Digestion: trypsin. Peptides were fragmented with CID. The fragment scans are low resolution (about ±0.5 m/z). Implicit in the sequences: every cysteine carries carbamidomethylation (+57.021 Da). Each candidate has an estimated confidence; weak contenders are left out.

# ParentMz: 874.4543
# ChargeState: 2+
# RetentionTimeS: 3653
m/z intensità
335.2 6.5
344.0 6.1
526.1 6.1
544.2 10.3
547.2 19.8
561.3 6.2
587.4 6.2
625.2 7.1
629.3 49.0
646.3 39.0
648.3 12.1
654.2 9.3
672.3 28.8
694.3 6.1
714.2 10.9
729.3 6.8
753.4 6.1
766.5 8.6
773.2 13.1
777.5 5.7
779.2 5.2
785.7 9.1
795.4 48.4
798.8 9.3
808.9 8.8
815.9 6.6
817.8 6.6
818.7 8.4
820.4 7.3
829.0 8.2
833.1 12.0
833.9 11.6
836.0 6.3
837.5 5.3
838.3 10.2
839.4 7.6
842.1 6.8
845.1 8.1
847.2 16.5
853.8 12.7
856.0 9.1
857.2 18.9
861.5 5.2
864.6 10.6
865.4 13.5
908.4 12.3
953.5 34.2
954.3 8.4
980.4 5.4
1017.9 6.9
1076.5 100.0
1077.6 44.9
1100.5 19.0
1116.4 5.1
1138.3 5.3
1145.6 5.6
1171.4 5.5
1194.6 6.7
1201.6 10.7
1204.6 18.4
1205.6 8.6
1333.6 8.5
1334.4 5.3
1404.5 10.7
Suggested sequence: MLVAEQPAIFTGSEVR
Probability: 0.99
Alternatives: nothing close
Explained intensity: 52%; Precursor neutral mass: 1746.894 Da; Peptide ends: one end was not made by the enzyme
Annotated peaks: 344.0 is b3 | 526.1 is b5-H2O | 544.2 is b5 | 547.2 is y5 | 648.3 is y6 | 654.2 is b6-H2O | 672.3 is b6 | 795.4 is y7 | 808.9 is y15++ | 865.4 is parent-H2O++ | 908.4 is y8 | 953.5 is b9 | 954.3 is b9 isotope | 1076.5 is y10 | 1077.6 is y10 isotope | 1100.5 is b10 | 1201.6 is b11 | 1204.6 is y11 | 1205.6 is y11 isotope | 1333.6 is y12 | 1334.4 is y12 isotope | 1404.5 is y13